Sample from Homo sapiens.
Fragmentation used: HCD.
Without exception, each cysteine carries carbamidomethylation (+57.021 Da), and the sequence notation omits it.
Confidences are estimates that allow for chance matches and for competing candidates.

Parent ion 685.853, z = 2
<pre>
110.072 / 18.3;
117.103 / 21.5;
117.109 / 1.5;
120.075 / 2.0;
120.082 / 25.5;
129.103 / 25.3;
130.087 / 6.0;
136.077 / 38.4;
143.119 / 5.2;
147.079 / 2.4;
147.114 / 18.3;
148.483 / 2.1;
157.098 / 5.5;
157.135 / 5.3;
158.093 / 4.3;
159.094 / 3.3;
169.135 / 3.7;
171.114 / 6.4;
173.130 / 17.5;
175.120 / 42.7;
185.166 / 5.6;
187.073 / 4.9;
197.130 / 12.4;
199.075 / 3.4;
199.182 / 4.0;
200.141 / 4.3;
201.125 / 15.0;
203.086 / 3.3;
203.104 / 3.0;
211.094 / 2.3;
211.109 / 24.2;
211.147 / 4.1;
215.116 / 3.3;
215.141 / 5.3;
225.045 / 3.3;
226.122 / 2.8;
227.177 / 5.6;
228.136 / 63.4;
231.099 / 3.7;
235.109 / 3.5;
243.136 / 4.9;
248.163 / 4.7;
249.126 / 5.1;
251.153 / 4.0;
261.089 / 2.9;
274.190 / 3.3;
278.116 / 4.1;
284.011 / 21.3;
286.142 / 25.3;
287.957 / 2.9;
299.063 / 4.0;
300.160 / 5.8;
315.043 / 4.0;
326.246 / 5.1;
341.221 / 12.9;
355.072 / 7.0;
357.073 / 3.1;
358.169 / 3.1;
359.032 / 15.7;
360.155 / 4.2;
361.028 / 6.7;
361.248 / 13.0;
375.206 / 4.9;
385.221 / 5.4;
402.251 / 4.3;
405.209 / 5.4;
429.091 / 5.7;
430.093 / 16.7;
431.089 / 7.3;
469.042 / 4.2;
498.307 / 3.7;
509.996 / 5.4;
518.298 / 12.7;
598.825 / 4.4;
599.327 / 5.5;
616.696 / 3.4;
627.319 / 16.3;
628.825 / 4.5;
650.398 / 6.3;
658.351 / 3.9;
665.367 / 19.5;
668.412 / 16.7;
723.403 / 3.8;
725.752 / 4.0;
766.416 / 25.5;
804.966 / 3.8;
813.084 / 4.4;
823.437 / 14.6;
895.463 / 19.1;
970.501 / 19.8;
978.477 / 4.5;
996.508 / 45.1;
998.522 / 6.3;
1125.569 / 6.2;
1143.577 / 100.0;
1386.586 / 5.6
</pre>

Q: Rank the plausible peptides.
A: VQFTETFLTER - 99%

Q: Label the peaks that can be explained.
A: 175.120 -> y1 | 405.209 -> y3 | 518.298 -> y4 | 665.367 -> y5 | 766.416 -> y6 | 895.463 -> y7 | 996.508 -> y8 | 1143.577 -> y9 | 228.136 -> b2 | 375.206 -> b3 | 158.093 -> y1-17 | 1125.569 -> y9-18 | 627.319 -> y10-18^2+ | 211.109 -> b2-17 | 200.141 -> a2 | 197.130 -> int(LT-18) | 203.104 -> int(TE-28) | 215.141 -> int(LT) | 231.099 -> int(TE) | 249.126 -> int(FT) | 120.082 -> F immonium

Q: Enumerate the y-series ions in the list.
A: y1, y3, y4, y5, y6, y7, y8 and y9.

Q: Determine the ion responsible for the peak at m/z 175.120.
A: m/z 175.120 is labelled y1, which refers to the last residue (R), charge 1+.

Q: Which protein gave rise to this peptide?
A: Short transient receptor potential channel 4-associated protein (TRPC4AP, Q8TEL6), residues 55 to 65.